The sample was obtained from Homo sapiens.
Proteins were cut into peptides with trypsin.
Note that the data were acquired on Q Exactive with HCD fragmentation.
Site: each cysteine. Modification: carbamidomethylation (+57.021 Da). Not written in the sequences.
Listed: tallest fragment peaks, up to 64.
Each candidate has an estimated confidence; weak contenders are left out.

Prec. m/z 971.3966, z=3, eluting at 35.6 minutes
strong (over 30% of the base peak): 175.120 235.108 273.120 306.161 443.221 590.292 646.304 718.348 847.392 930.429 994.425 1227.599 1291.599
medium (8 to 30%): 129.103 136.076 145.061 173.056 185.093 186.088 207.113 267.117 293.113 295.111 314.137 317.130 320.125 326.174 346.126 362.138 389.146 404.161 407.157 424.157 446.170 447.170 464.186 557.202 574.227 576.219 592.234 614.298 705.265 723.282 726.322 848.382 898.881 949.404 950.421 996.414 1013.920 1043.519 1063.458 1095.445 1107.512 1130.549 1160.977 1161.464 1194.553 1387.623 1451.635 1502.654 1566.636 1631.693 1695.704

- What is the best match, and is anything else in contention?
  GDFSGQMYETTEDCPSIM(+15.99)EQFHMR
Est. probability: 0.99

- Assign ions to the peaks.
  y1 (175.120) | y2 (306.161) | y3 (443.221) | y4 (590.292) | y5 (718.348) | y6 (847.392) | y7 (994.425) | y8 (1107.512) | y9 (1194.553) | y10 (1291.599) | y10++ (646.304) | y11 (1451.635) | y11++ (726.322) | y13 (1695.704) | y14++ (898.881) | y15++ (949.404) | y16++ (1013.920) | y17++ (1095.445) | y18++ (1160.977) | b2 (173.056) | b3 (320.125) | b4 (407.157) | b5 (464.186) | b6 (592.234) | b7 (723.282) | y7-CH4SO (930.429) | y8-CH4SO (1043.519) | y9-CH4SO (1130.549) | y10-CH4SO (1227.599) | y11-CH4SO (1387.623) | y12-CH4SO (1502.654) | y13-CH4SO (1631.693) | y17-CH4SO++ (1063.458) | b4-H2O (389.146) | b5-H2O (446.170) | b6-H2O (574.227) | b7-H2O (705.265) | a2 (145.061) | internal PS (185.093) | internal GQ (186.088) | internal FS-CO (207.113) | internal FS (235.108) | internal MY-CO (267.117) | internal SGQ (273.120) | internal YE (293.113) | internal MY (295.111) | internal GQM (317.130) | internal TED (346.126) | internal SGQM (404.161) | internal MYE (424.157) | immonium Y (136.076)

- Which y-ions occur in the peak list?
  y1, y2, y3, y4, y5, y6, y7, y8, y9, y10, y11, y13, y14, y15, y16, y17 and y18.

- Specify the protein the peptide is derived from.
  Gamma-crystallin S (CRYGS, P22914), residues 102 to 125.